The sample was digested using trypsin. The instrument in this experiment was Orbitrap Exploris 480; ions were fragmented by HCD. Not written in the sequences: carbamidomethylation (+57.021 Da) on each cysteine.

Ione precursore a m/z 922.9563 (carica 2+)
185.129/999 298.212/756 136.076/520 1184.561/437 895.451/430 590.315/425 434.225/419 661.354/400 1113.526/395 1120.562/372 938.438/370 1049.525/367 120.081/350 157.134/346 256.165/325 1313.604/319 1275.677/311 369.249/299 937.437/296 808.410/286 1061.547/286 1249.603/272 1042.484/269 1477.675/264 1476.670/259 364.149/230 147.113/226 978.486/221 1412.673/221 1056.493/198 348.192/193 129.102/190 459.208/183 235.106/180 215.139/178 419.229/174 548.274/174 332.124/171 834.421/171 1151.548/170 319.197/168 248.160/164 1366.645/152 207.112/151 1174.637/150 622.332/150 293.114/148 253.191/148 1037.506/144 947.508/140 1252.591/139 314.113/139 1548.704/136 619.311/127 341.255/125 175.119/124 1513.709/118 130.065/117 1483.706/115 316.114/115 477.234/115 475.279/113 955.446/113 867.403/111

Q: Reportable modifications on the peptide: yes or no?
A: Yes, it bears oxidation on M9.

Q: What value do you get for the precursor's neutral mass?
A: With 1.00728 as the proton mass, (m/z − 1.00728) × 2 = 1843.898 Da.

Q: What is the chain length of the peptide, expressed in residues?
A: 18 residues.

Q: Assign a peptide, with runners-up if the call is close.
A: {"LALAYEAAM[Oxidation]SFAGVDATK": "99%"}

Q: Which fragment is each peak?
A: 147.11: y1, 248.16: y2, 319.20: y3, 434.23: y4, 590.32: y6, 895.45: y9, 1042.48: y10, 1113.53: y11, 1313.60: y13, 1476.67: y14, 185.13: b2, 298.21: b3, 369.25: b4, 661.35: b6, 1037.51: b10, 1184.56: b11, 129.10: y1-H2O, 978.49: y10-CH4SO, 1049.53: y11-CH4SO, 1120.56: y12-CH4SO, 1249.60: y13-CH4SO, 1412.67: y14-CH4SO, 1483.71: y15-CH4SO, 157.13: a2, 341.26: a4, 207.11: int(AY-CO), 235.11: int(AY), 256.17: int(ALA), 293.11: int(YE), 348.19: int(LAY), 364.15: int(AYE), 419.23: int(ALAY), 477.23: int(LAYE), 120.08: imm. F, 136.08: imm. Y, 1477.68: y14 isotope

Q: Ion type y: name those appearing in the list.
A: y1, y2, y3, y4, y6, y9, y10, y11, y13 and y14.

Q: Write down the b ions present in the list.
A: b2, b3, b4, b6, b10 and b11.